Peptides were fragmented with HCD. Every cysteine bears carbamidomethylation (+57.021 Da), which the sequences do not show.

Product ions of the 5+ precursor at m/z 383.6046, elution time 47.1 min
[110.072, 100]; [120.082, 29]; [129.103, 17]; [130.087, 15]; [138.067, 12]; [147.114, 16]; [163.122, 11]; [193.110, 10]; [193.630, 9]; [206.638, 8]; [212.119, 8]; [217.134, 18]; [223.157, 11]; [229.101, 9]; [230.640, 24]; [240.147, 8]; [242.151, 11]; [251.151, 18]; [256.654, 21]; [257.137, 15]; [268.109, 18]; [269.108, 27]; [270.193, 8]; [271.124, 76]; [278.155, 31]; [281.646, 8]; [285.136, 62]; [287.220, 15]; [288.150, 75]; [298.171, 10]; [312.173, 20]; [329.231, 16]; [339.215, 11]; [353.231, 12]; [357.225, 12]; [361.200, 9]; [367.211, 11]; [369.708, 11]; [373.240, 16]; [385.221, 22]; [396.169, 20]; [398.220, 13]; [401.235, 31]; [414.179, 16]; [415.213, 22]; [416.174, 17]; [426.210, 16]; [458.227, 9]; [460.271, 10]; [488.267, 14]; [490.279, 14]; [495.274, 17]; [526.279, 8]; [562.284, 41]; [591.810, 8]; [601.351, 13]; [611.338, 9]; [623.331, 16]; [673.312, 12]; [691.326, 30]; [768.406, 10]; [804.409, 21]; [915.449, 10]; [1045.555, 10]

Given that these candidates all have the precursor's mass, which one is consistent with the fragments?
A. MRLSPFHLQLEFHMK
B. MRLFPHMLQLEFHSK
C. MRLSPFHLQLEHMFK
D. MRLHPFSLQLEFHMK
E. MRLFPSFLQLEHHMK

A fits best.

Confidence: almost certain
Fragment assignments: 110.072 [immonium H], 271.124 [b2-NH3], 288.150 [b2], 285.136 [int. FH], 562.284 [y4], 278.155 [y2], 401.235 [b3], 691.326 [y5], 120.082 [immonium F], 269.108 [int. HM], 415.213 [y3], 804.409 [y6], 396.169 [int. EFH-H2O], 251.151 [int. HL], 129.103 [y1-H2O], 495.274 [int. PFHL], 416.174 [int. FHM], 373.240 [a3], 623.331 [int. PFHLQ], 414.179 [int. EFH], 147.114 [y1], 130.087 [y1-NH3], 488.267 [b4], 398.220 [int. FHL], 673.312 [y5-H2O], 357.225 [int. RLS], 223.157 [int. HL-CO], 339.215 [int. RLS-H2O], 242.151 [int. LQ], 1045.555 [y8], 915.449 [y7-NH3], 460.271 [a4], 458.227 [y7-NH3 2+], 526.279 [int. FHLQ], 281.646 [y4 2+], 591.810 [y9 2+], 270.193 [int. RL]